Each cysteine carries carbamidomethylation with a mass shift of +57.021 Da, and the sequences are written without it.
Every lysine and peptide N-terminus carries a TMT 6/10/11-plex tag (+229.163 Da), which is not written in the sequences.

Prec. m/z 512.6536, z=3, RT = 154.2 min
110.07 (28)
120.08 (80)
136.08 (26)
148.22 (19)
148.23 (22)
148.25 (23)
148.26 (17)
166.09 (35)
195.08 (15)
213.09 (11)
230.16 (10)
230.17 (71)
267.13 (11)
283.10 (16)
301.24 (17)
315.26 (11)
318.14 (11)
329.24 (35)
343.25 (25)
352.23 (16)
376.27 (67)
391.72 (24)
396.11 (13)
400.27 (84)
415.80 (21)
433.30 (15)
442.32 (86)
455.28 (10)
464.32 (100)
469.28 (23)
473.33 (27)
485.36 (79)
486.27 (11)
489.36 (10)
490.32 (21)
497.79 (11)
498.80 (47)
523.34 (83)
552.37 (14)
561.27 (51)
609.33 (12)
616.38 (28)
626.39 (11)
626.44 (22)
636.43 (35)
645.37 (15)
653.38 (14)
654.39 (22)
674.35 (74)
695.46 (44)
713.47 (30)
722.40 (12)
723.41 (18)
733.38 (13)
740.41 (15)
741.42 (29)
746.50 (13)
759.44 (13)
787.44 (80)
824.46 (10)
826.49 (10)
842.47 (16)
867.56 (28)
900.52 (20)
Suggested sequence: DTDLLILFK
Probability: 0.99
Could also be: none in contention
Formula: C67[13C]8H124N12[15N]2O19
Calculated monoisotopic mass: 1534.9376 Da
Mass error: +0.9 ppm
Bond coverage: 6 of 8
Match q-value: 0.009
Organism: Felis catus
Fragment annotation:
| m/z | ion |
|---|---|
| 376.27 | y1 +K |
| 523.34 | y2 +F |
| 636.43 | y3 +L |
| 561.27 | b3 +DTD |
| 674.35 | b4 +L |
| 787.44 | b5 +L |
| 900.52 | b6 +I |
| 759.44 | a5 |
| 455.28 | int. DLLI |
| 120.08 | imm(F) |
| 230.17 | tag ion |

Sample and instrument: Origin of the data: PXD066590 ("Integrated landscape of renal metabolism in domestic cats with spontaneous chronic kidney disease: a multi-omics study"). The sample is from Felis catus. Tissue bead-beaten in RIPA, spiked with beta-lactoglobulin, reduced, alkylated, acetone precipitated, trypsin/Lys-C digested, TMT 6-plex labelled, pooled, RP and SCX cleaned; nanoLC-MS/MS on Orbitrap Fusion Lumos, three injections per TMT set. The sample: material: kidney cortex. Digested with trypsin. The instrument in this experiment was Orbitrap Fusion Lumos.